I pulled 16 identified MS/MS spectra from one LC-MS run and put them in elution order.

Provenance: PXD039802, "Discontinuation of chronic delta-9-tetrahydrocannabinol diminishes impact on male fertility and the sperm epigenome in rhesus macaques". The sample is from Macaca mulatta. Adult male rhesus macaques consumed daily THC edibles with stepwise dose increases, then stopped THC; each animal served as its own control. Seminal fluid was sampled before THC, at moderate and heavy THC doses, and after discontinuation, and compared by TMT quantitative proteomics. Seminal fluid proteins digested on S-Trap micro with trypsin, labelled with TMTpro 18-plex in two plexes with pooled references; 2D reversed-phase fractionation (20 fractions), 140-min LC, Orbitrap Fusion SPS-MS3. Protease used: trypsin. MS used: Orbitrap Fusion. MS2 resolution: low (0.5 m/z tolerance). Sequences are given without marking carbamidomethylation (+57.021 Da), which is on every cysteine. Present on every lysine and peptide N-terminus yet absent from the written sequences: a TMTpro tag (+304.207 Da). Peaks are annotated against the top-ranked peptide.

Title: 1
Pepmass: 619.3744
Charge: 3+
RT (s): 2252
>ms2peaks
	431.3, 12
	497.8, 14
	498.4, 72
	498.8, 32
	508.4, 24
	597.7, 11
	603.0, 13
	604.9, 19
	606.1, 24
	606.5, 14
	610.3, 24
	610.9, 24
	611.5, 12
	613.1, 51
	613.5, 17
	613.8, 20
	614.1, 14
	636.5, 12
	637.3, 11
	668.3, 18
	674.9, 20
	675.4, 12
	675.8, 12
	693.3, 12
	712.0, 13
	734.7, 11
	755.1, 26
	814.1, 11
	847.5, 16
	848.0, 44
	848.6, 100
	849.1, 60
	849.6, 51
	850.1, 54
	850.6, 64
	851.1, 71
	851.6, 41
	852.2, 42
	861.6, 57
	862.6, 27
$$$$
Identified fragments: y2 at 508.4; y3 at 636.5; y5 at 861.6; y5^2+ at 431.3; y7^2+ at 712.0; b3^2+ at 498.4; b5^2+ at 610.9; b6^2+ at 674.9; b2-18 at 848.6; precursor-18^3+ at 613.5; y5 isotope at 862.6
Candidates, best first:
#1 EKEPQQGK (85%)
#2 anything else (15%)
Modified residues: only the fixed ones

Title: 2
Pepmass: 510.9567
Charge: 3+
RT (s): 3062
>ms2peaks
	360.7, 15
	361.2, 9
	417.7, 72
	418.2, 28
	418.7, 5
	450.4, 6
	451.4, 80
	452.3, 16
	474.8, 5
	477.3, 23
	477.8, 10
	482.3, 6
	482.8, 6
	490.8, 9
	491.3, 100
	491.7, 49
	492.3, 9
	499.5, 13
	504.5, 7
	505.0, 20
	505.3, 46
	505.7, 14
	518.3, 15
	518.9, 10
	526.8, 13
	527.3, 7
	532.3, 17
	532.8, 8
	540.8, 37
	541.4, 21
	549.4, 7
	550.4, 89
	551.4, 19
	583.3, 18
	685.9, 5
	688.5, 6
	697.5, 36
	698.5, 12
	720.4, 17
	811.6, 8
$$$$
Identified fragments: y1 at 451.4; y2 at 550.4; y3 at 697.5; y4 at 811.6; y5^2+ at 474.8; b2 at 583.3; b3 at 720.4; b3^2+ at 360.7; b4^2+ at 417.7; b5^2+ at 491.3; b6^2+ at 540.8; b5-18^2+ at 482.3; precursor-18^3+ at 505.3; y1 isotope at 452.3; y2 isotope at 551.4; y3 isotope at 698.5
Candidates, best first:
#1 YDHNFVK (99%)
Modified residues: only the fixed ones

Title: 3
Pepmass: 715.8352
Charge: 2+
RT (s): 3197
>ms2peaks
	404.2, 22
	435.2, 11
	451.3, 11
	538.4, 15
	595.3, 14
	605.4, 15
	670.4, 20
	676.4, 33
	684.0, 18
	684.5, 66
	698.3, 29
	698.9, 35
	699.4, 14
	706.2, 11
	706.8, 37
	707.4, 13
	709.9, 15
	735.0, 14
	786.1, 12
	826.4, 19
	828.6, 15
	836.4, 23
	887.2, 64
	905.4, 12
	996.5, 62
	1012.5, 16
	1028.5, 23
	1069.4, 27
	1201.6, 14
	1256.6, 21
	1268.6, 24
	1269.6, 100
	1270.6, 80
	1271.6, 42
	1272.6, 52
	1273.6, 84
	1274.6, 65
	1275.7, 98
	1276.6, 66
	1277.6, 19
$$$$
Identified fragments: y3 at 435.2; y4 at 595.3; y6 at 826.4; y7 at 1012.5; y8 at 1069.4; b3 at 605.4; b4 at 676.4; b5 at 836.4; b6 at 996.5; b8 at 1256.6; precursor-18^2+ at 706.8
Candidates, best first:
#1 GGWACCPYR (99%)
Modified residues: only the fixed ones

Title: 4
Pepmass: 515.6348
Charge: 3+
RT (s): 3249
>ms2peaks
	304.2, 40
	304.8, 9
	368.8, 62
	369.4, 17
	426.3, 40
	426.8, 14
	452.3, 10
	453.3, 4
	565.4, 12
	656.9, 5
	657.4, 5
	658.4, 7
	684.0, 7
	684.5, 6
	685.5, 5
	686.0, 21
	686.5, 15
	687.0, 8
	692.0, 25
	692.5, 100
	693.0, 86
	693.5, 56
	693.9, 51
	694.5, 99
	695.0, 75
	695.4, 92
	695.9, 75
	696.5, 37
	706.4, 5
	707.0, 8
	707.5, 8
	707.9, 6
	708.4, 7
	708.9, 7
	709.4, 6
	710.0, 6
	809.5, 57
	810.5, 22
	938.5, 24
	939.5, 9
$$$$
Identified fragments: y2^2+ at 304.2; y3^2+ at 368.8; y4^2+ at 426.3; b1 at 452.3; b2 at 565.4; b3 at 694.5; b4 at 809.5; b5 at 938.5; b6^2+ at 686.0; b4 isotope at 810.5; b5 isotope at 939.5
Candidates, best first:
#1 FLEDEKR (99%)
Modified residues: only the fixed ones

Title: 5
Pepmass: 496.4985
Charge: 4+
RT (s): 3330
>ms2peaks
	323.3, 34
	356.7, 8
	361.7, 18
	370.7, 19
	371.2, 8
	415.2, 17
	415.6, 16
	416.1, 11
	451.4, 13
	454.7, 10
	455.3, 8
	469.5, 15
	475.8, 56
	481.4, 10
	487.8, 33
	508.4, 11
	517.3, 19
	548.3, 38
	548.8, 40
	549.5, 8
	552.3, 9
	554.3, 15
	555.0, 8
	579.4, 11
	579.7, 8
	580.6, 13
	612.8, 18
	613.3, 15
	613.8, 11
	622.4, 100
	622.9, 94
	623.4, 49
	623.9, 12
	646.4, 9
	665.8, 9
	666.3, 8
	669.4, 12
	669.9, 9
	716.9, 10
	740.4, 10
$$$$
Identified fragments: y8^2+ at 517.3; y10^2+ at 622.4; y11^2+ at 665.8; b2 at 552.3; b4 at 740.4
Candidates, best first:
#1 CSTSPLLEACTFHR (90%)
Modified residues: only the fixed ones

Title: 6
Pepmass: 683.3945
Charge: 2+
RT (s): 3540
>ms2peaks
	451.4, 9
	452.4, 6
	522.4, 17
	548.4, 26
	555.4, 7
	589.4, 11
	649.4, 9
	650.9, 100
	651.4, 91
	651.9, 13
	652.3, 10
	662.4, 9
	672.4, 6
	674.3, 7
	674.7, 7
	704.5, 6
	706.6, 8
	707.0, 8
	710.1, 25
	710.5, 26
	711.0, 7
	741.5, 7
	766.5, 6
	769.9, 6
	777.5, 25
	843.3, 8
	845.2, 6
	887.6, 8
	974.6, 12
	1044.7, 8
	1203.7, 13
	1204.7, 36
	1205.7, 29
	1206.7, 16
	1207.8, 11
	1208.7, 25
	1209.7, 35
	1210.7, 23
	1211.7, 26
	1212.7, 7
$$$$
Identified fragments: y5 at 589.4; y8 at 887.6; y9 at 974.6; b4 at 649.4; b5 at 777.5; b8 at 1044.7; a2 at 451.4; precursor-18^2+ at 674.3
Candidates, best first:
#1 SSGIQPVAFR (90%)
Modified residues: only the fixed ones

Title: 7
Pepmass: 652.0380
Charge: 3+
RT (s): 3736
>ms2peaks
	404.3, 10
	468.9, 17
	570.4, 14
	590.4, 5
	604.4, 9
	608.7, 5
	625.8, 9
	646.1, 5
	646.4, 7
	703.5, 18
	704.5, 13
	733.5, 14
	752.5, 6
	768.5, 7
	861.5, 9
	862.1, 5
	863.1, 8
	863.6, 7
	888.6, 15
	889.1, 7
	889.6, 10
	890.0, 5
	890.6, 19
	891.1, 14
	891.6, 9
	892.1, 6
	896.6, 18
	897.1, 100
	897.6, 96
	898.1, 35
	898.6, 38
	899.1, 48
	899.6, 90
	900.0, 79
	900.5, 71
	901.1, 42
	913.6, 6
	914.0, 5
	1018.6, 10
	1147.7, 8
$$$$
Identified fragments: y4^2+ at 404.3; y5^2+ at 468.9; y10^2+ at 768.5; b3 at 604.4; b4 at 703.5; b6 at 1018.6; b7 at 1147.7; b10^2+ at 890.6; y2-17 at 590.4; precursor-18^3+ at 646.4
Candidates, best first:
#1 NGQVWEESLKR (90%)
Modified residues: only the fixed ones

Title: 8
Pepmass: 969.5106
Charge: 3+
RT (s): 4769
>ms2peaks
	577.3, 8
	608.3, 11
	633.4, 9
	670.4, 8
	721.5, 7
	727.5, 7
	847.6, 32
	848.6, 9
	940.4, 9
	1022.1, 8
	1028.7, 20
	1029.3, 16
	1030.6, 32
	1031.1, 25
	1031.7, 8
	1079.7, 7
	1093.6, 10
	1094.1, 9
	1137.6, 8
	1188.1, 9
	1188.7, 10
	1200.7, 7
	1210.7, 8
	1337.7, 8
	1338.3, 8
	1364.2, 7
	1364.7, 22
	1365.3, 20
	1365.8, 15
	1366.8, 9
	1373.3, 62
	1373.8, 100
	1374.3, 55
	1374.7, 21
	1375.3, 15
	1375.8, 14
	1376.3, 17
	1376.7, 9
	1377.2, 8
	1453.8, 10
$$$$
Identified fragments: y5 at 608.3; y6 at 721.5; y7^2+ at 577.3; y9^2+ at 670.4; y15^2+ at 1030.6; y17^2+ at 1137.6; y18^2+ at 1188.1; b3 at 633.4; b5 at 847.6; b8 at 1210.7; b16^2+ at 1200.7; b14^2+ or b7-18 at 1093.6; y10 or b10 at 1453.8; b5 isotope at 848.6
Candidates, best first:
#1 NLTVDTYVNENGEKITNMSR (99%)
Modified residues: only the fixed ones

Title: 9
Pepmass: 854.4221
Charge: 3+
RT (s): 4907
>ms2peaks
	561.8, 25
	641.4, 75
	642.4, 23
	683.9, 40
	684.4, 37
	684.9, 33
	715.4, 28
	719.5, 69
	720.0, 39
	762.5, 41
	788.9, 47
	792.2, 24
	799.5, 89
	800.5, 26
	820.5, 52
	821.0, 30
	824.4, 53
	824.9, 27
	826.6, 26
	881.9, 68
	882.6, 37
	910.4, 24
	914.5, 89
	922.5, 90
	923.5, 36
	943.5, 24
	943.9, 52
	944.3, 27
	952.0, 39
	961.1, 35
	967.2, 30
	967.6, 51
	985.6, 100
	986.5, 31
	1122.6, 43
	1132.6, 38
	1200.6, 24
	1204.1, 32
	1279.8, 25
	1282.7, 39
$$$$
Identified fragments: y7 at 641.4; y9 at 799.5; y10 at 914.5; y12 at 1122.6; y12^2+ at 561.8; y13 at 1282.7; y14^2+ at 715.4; y16^2+ at 820.5; b5 at 762.5; b6 at 922.5; b8 at 1132.6; b9 at 1279.8; b11^2+ at 788.9; b12^2+ at 824.4; b13^2+ at 881.9; b14^2+ at 910.4; b15^2+ at 961.1; y19^2+ or y11 at 985.6; y7 isotope at 642.4; y9 isotope at 800.5; b6 isotope at 923.5
Candidates, best first:
#1 GTEGLCPLFCHADGTPLGAGAR (90%)
Modified residues: only the fixed ones

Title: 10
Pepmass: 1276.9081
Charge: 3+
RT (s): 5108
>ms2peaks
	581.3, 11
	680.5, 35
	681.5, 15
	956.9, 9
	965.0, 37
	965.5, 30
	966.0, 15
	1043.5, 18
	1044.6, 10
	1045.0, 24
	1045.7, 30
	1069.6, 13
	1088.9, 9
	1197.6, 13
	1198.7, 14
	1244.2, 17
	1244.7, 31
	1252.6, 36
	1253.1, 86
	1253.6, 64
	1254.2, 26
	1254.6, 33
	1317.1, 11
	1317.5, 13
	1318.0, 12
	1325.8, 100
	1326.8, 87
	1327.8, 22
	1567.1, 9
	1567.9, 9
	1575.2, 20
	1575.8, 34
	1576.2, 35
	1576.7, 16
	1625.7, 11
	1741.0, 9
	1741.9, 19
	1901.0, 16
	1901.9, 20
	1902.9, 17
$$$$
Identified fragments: y6 at 1043.5; y14^2+ at 965.0; y15^2+ at 1045.0; y16^2+ at 1088.9; y19^2+ at 1252.6; y25^2+ at 1575.2; b2 at 581.3; b3 at 680.5; b6 at 1069.6; b7 at 1197.6; b9 at 1325.8; b13 at 1741.0; b14 at 1901.0; b3 isotope at 681.5; y6 isotope at 1044.6; b9 isotope at 1326.8; b14 isotope at 1901.9
Candidates, best first:
#1 LYVPYEQGAPCASCPNNCDDGLCTNGCK (90%)
Modified residues: only the fixed ones

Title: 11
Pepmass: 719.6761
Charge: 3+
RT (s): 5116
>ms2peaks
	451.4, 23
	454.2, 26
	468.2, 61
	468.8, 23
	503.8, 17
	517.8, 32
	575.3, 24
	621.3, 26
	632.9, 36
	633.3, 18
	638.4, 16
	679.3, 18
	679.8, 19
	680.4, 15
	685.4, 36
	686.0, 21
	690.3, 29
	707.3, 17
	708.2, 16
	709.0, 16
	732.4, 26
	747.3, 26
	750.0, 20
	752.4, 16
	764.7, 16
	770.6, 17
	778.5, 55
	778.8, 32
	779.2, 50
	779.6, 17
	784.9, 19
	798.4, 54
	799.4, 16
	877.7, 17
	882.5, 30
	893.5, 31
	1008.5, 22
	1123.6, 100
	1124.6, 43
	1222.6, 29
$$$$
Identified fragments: y6 at 778.5; y7 at 893.5; y8 at 1008.5; y9 at 1123.6; y10 at 1222.6; y11^3+ at 454.2; b2 at 638.4; b3 at 798.4; b4^2+ at 468.2; b5^2+ at 517.8; b6^2+ at 575.3; b7^2+ at 632.9; b8^2+ at 690.3; b9^2+ at 747.3; b3 isotope at 799.4; y9 isotope at 1124.6
Candidates, best first:
#1 WFCHVDDDNYVNLR (99%)
Modified residues: only the fixed ones

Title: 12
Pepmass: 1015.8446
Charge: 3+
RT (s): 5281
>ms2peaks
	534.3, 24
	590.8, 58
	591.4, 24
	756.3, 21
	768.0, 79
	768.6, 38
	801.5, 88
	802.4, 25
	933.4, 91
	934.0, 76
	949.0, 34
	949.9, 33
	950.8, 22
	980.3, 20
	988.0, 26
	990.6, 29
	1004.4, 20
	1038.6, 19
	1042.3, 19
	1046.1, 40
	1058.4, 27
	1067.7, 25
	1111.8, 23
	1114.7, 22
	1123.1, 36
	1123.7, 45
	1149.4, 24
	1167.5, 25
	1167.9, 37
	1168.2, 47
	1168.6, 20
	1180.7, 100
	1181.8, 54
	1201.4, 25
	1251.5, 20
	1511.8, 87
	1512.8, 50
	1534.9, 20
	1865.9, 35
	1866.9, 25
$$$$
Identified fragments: y7 at 801.5; y11 at 1251.5; y13 at 1511.8; y13^2+ at 756.3; y16 at 1865.9; y16^2+ at 933.4; b7 at 1067.7; b7^2+ at 534.3; b8 at 1180.7; b8^2+ at 590.8; b11 at 1534.9; b11^2+ at 768.0; b16^2+ at 1058.4; b17^2+ at 1123.1; y7 isotope at 802.4; b8 isotope at 1181.8; y13 isotope at 1512.8; y16 isotope at 1866.9
Candidates, best first:
#1 NHNGLLNLPQEPYSFSEPAQQAMR (90%)
Modified residues: only the fixed ones

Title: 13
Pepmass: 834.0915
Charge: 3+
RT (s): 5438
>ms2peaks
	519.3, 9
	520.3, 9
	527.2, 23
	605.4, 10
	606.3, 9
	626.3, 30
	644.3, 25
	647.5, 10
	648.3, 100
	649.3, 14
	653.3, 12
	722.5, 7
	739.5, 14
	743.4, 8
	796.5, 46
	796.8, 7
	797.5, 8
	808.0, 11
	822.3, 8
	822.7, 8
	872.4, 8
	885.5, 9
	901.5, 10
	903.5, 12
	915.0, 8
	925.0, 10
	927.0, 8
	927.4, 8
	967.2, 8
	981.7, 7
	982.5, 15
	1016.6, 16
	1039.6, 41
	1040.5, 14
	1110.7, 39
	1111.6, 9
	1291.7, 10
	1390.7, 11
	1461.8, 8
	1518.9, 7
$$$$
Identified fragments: y5 at 527.2; y6 at 626.3; y7 at 739.5; y8 at 796.5; y9 at 982.5; y10 at 1039.6; y11 at 1110.7; y12^2+ at 605.4; y18^2+ at 927.0; b2 at 519.3; b3 at 648.3; b6 at 903.5; b7 at 1016.6; b9 at 1291.7; b10 at 1390.7; b11 at 1461.8; b12 at 1518.9; b6-18 at 885.5; b14-18^2+ at 872.4; b3 isotope at 649.3; y10 isotope at 1040.5; y11 isotope at 1111.6
Candidates, best first:
#1 DVEPGTLCDVAGWGIVSHAGR (99%)
Modified residues: only the fixed ones

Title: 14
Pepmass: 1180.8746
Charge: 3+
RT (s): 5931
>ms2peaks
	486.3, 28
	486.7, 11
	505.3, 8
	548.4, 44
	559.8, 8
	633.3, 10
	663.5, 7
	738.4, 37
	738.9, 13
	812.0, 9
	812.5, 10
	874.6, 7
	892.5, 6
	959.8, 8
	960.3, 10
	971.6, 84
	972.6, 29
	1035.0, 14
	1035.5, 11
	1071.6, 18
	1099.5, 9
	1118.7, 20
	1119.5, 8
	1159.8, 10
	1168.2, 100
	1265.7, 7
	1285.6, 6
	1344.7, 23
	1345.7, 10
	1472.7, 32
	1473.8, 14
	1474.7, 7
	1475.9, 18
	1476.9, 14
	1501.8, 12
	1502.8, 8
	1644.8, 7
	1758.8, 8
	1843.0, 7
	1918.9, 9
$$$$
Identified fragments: y2 at 548.4; y3 at 663.5; y5 at 874.6; y6 at 971.6; y7 at 1118.7; y7^2+ at 559.8; y8 at 1265.7; y8^2+ at 633.3; y10 at 1475.9; y10^2+ at 738.4; y11^2+ at 812.0; y15^2+ at 1035.0; b6 at 1071.6; b8 at 1344.7; b9 at 1472.7; b11 at 1644.8; b12 at 1758.8; b13 at 1918.9; b13^2+ at 960.3; b18^2+ at 1285.6; a10 at 1501.8; b2-18 or y6^2+ at 486.3; y6 isotope at 972.6; y7 isotope at 1119.5; b8 isotope at 1345.7; b9 isotope at 1473.8; y10 isotope at 1476.9
Candidates, best first:
#1 AQCDEYCIQGDNCFPIM[+15.9949]FPPNDPK (99%)
Modified residues: oxidation on M17

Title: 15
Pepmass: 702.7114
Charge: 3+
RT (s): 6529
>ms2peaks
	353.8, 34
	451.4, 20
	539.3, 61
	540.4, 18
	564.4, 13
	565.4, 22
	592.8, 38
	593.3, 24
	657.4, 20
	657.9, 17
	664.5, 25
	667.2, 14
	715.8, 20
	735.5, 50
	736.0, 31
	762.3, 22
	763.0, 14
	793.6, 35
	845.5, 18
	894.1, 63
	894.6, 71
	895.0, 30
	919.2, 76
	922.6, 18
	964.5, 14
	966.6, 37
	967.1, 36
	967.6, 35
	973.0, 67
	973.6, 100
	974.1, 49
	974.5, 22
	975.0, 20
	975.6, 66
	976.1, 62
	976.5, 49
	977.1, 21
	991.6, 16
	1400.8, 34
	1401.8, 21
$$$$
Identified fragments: y5^2+ at 353.8; y9^2+ at 592.8; y10^2+ at 657.4; b2 at 565.4; b3 at 664.5; b4 at 793.6; b5 at 922.6; b9 at 1400.8; b13^2+ at 966.6; b6-18 at 991.6; b9 isotope at 1401.8
Candidates, best first:
#1 IFVEESIYDEFVRR (90%)
Modified residues: only the fixed ones

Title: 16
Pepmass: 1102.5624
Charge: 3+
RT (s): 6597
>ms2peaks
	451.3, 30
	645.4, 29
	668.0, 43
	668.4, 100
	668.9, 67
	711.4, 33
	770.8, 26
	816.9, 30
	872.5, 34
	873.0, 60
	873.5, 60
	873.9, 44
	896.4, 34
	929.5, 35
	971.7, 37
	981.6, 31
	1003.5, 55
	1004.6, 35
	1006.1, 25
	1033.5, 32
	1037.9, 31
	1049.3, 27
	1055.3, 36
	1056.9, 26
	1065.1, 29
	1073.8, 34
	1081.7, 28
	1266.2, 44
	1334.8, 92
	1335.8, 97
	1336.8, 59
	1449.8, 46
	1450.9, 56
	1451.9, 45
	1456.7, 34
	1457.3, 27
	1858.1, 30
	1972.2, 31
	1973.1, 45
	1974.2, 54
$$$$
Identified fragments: y1 at 451.3; y3 at 711.4; y9 at 1334.8; y9^2+ at 668.0; y10 at 1449.8; y19^2+ at 1266.2; b6 at 1003.5; b12^2+ at 872.5; b14 at 1972.2; b6 isotope at 1004.6; y9 isotope at 1335.8; b14 isotope at 1973.1
Candidates, best first:
#1 VCNPNNPQECLLLDPGLNEIMEK (90%)
Modified residues: only the fixed ones